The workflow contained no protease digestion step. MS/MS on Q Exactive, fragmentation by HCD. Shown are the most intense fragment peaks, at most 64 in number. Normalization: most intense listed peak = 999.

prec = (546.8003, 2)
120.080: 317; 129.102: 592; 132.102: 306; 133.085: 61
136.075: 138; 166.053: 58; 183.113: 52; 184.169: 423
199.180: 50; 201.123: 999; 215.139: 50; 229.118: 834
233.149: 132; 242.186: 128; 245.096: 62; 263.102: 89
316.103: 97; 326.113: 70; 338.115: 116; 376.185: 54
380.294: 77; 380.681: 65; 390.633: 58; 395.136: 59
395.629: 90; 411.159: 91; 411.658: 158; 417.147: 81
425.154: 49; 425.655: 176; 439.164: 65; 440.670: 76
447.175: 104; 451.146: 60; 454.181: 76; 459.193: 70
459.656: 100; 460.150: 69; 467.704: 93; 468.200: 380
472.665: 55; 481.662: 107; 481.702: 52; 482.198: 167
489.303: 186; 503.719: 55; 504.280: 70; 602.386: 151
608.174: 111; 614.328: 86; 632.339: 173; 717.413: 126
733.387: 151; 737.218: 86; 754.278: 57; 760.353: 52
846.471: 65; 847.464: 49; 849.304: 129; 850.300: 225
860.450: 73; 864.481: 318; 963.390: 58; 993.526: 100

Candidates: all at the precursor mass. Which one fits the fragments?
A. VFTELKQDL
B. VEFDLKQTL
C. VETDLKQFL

B
Looking at matched b and y ions, we get 3 for A, 10 for B and 4 for C.

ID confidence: 0.99
Peak identities: 132.102 (y1), 233.149 (y2), 489.303 (y4), 602.386 (y5), 717.413 (y6), 864.481 (y7), 993.526 (y8), 229.118 (b2), 376.185 (b3), 860.450 (b7), 215.139 (y2-H2O), 846.471 (y7-H2O), 201.123 (a2), 242.186 (internal LK), 263.102 (internal FD), 504.280 (internal FDLK), 120.080 (immonium F)